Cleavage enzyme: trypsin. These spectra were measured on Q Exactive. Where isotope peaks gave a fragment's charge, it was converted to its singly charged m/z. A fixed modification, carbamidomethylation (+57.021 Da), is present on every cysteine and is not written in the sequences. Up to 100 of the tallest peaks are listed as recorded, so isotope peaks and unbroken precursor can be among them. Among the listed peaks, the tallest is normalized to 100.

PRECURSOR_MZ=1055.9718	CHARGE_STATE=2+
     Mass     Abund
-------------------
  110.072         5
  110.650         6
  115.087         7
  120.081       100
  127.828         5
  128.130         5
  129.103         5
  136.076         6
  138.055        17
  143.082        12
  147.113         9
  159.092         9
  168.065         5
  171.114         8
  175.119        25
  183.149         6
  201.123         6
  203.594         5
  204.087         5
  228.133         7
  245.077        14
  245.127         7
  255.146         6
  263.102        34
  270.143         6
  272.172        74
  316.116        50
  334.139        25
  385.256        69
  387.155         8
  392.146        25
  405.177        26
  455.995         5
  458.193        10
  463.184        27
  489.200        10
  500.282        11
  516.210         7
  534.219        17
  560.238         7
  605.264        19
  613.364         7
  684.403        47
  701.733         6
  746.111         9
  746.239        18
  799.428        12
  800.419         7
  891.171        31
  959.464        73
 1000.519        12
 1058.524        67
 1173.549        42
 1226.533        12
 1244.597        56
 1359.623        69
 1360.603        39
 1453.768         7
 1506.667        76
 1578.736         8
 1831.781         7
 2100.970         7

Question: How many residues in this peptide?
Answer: Residues: 19.

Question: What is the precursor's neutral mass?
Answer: M = (m/z − 1.00728) × 2 = 2109.929 Da.

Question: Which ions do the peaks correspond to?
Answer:
175.119,y1 +R
272.172,y2 +P
385.256,y3 +L
500.282,y4 +D
613.364,y5 +L
684.403,y6 +A
799.428,y7 +D
959.464,y8 +C
1058.524,y9 +V
1173.549,y10 +D
1244.597,y11 +A
1359.623,y12 +D
1506.667,y13 +F
143.082,b2 +AA
405.177,b4 +FD
534.219,b5 +E
605.264,b6 +A
255.146,y2-NH3
516.210,b5-H2O
115.087,a2
245.077,internal-DE
263.102,internal-FD
316.116,internal-DEA
334.139,internal-AFD
392.146,internal-FDE
463.184,internal-AFDE
120.081,imm. F

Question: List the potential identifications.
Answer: AAFDEAFDADVCDALDLPR, very strong, 99%

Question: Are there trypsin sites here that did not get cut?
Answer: None present.

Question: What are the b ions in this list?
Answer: b2, b4, b5 and b6.

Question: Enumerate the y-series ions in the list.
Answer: y1, y2, y3, y4, y5, y6, y7, y8, y9, y10, y11, y12 and y13.